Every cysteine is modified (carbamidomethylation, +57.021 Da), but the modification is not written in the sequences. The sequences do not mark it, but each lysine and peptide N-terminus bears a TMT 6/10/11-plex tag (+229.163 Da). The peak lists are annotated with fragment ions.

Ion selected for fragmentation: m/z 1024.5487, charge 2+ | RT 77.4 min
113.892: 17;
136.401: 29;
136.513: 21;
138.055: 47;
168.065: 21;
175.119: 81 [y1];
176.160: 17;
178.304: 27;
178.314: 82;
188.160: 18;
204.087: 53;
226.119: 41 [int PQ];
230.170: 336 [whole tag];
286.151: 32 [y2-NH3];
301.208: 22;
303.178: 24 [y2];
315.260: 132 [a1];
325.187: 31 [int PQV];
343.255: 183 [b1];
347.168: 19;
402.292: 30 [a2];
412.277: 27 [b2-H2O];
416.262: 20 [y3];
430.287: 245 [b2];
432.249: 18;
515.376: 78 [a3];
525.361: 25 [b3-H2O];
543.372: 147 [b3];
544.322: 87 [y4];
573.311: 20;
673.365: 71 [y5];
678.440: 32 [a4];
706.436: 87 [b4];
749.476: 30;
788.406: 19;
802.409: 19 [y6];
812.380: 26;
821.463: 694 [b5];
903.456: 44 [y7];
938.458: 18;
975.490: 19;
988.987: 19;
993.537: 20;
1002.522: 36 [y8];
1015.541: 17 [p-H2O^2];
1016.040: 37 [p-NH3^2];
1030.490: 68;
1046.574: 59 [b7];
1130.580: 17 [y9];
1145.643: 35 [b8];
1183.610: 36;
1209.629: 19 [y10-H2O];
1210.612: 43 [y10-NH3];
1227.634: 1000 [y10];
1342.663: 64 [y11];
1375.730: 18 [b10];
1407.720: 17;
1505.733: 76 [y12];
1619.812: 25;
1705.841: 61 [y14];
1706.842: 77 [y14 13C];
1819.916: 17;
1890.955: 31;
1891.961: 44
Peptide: LSIYDPQVTEEQIQR
Match probability: 50%
Not ruled out: ISIYDPQVTEEQIQR 50%
Leucine and isoleucine cannot be told apart here.
Observed mass: 2047.083 Da

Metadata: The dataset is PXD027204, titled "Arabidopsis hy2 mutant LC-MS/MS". The sample derives from Arabidopsis thaliana. Conditions of this sample: strain: Col-4; material: seedlings; genotype: wild type; medium: half-strength Murashige and Skoog, 1% sucrose, agar; fraction: 5. The sample was digested using trypsin. The instrument was Orbitrap Fusion Lumos, and the fragmentation method was HCD.